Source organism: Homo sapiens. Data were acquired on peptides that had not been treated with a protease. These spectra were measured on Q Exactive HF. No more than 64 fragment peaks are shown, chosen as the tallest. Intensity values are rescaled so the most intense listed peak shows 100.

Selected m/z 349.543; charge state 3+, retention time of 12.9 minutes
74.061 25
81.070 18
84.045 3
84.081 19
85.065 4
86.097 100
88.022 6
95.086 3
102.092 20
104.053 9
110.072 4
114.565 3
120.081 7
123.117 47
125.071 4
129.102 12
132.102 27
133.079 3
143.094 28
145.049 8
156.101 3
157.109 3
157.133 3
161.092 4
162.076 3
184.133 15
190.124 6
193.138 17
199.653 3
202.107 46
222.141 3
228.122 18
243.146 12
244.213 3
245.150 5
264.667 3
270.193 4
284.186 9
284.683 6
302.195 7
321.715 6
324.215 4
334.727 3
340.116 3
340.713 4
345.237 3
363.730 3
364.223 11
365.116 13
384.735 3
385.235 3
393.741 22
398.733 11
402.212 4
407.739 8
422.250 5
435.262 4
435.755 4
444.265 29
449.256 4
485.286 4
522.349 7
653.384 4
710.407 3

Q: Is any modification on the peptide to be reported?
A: No reportable modification.

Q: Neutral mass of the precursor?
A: 1045.607 Da. Working: subtract the proton mass 1.00728 from the m/z, then multiply by 3.

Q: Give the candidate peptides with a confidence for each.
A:
1. RRILMGSTL: 0.99

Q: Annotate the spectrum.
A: 74.061 = immonium T, 86.097 = immonium L/I, 104.053 = immonium M, 132.102 = y1, 157.109 = b2++, 270.193 = b4++, 364.223 = b6++, 398.733 = b7-H2O++, 407.739 = b7++, 449.256 = b8-H2O++, 522.349 = b4-NH3, 710.407 = b6-NH3

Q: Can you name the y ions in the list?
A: y1.